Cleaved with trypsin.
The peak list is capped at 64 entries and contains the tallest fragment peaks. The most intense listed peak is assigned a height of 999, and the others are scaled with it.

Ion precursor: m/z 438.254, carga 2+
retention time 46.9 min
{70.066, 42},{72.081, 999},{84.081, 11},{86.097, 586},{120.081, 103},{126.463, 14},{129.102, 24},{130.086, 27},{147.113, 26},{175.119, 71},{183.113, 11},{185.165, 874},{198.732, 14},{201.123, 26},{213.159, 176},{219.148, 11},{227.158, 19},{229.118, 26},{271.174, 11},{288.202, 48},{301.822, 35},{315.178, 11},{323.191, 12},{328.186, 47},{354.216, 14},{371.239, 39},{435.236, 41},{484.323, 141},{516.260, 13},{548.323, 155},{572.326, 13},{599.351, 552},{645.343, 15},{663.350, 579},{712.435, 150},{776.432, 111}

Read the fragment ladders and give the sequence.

The precursor sits at m/z 438.254 with charge 2+, so the neutral mass is 874.493 Da.

y ladder (C-terminus first), start = water + proton (19.018):
y1 175.119: +156.101 = R
y2 288.202: +113.083 = L/I
y3 435.236: +147.034 = M(+15.99)
y4 548.323: +113.087 = L/I
y5 663.350: +115.027 = D
y6 776.432: +113.082 = L/I
Between the last y ion and the whole peptide (MH+): 99.07 = V

b-ion series, N-terminus onward, starting at 1.007 (a proton):
b2 213.159: +212.152 = a gap consistent with L/I + V
b3 328.186: +115.027 = D

The spectrum matches VLDLM[+15.9949]LR, whose calculated mass is 874.495 Da. The mass differences alone cannot distinguish L from I.

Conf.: confident
Marked peaks: imm(V) 72.081; imm(L/I) 86.097; y1 175.119; a2 185.165; internal-LD-CO 201.123; b2 213.159; internal-LD 229.118; y2-NH3 271.174; y2 288.202; b3 328.186; y3-CH4SO 371.239; y3 435.236; y4-CH4SO 484.323; y4 548.323; y5-CH4SO 599.351; y5-H2O 645.343; y5 663.350; y6-CH4SO 712.435; y6 776.432